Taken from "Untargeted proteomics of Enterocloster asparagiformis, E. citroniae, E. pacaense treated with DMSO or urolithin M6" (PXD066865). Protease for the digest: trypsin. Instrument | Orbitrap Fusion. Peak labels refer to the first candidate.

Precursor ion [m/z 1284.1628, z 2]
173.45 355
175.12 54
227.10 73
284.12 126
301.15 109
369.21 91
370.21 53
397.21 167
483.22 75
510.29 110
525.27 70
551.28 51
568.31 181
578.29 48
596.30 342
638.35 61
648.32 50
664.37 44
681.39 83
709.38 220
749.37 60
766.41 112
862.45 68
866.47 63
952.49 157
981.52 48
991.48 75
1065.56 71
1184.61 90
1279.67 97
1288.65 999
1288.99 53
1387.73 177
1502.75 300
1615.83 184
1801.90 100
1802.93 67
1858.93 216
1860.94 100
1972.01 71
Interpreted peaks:
- y1, 175.12
- internal-PE, 227.10
- internal-PEG, 284.12
- internal-PEGI, 397.21
- b6, 483.22
- internal-PEGII, 510.29
- a7, 568.31
- b7-H2O, 578.29
- b7, 596.30
- y5, 648.32
- a8, 681.39
- b8, 709.38
- y6, 749.37
- b9, 766.41
- y7, 862.45
- b10, 952.49
- y8, 991.48
- b11, 1065.56
- y21++, 1184.61
- b13, 1279.67
- y11, 1288.65
- y12, 1387.73
- y13, 1502.75
- y14, 1615.83
- y15, 1801.90
- y16, 1858.93
- y17, 1972.01
Peptide matches:
* AGAPEGIIGWIDVPSLELTNEVMR | 0.99
Modifications: none
Precursor mass error: +0.4 ppm
Intensity explained: 79%
Cleavages seen: 14 of 23
Order not shown by the fragments: A1-A3, P4-G6, P14-L16, N20-M23